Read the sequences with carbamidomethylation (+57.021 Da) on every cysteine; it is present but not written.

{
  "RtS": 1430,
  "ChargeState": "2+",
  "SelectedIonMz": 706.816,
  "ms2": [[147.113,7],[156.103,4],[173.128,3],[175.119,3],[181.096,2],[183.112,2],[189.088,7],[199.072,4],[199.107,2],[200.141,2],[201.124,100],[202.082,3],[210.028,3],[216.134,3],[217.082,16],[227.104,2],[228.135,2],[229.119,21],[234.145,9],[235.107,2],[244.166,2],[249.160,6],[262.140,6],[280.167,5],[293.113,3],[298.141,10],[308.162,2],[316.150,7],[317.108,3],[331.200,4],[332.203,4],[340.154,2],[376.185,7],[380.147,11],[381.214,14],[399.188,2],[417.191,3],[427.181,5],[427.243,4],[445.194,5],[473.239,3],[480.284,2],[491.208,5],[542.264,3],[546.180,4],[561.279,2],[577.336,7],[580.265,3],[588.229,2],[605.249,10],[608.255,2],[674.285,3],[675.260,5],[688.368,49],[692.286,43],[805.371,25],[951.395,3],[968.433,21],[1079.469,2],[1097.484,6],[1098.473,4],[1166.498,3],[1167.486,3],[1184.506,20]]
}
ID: DISEYISNDNDK
Match confidence: 99%
Next best: none
Order not shown by the fragments: D1-I2
Fragment matches:
- y1, 147.11
- SE-CO internal, 189.09
- SE-H2O internal, 199.07
- a2, 201.12
- SN internal, 202.08
- SE internal, 217.08
- b2, 229.12
- y2, 262.14
- EY internal, 293.11
- b3-H2O, 298.14
- b3, 316.15
- SND internal, 317.11
- y3, 376.19
- SEY internal, 380.15
- b4-H2O, 427.18
- b4, 445.19
- y4, 491.21
- a5, 580.27
- y5-NH3, 588.23
- y5, 605.25
- b5, 608.26
- y6-NH3, 675.26
- y6, 692.29
- y7, 805.37
- y8-NH3, 951.40
- y8, 968.43
- y9-H2O, 1079.47
- y9, 1097.48
- y10-H2O, 1166.50
- y10-NH3, 1167.49
- y10, 1184.51

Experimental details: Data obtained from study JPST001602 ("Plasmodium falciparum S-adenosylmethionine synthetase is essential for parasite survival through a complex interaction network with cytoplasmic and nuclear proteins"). Sample conditions: organism: Plasmodium falciparum; strain: NF54; extract: streptavidin pull-down of biotinylated proteins; method: nanoLC-MS/MS Orbitrap Exploris 480 DDA positive mode. Protease used: trypsin. Ion dissociation was performed by HCD.